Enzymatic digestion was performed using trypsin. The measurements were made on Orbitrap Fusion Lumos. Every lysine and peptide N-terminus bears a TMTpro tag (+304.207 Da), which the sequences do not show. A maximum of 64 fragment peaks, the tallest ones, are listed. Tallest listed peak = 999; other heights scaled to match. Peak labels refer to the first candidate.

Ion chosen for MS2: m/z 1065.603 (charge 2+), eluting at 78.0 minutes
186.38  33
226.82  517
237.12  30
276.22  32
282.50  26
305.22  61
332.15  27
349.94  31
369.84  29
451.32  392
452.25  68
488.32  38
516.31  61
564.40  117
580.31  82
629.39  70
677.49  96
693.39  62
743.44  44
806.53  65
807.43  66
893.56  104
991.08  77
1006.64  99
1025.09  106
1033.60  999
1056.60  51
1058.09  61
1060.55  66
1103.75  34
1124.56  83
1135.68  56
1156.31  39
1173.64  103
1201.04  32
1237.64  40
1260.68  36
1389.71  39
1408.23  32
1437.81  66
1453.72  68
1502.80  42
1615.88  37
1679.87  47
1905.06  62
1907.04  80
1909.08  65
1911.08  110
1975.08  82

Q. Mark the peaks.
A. precursor-CH4SO++ 1033.60; y1 451.32; y2 564.40; y5 893.56; b8-CH4SO 1173.64; y6 1006.64; y3 677.49; b7 1124.56; b2 580.31; b3-CH4SO 629.39; b1 452.25; b10 1453.72; b4 807.43; y10 1437.81; y4 806.53; b3 693.39; b2-CH4SO 516.31; tag ion 305.22; y7 1135.68; precursor-H2O++ 1056.60; b12 1679.87; b4-CH4SO 743.44; b11-CH4SO 1502.80; b8 1237.64; b10-CH4SO 1389.71; b12-CH4SO 1615.88; b9-CH4SO 1260.68

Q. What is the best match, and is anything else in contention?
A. M[Oxidation]QLNSTEISELIK, probability 99%

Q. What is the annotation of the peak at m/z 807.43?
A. m/z 807.43 is labelled b4, which refers to the first 4 residues (MQLN), charge 1+.

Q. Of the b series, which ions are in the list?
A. b1, b2, b3, b4, b7, b8, b10 and b12.

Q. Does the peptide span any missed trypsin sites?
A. Zero missed sites.

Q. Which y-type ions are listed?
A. y1, y2, y3, y4, y5, y6, y7 and y10.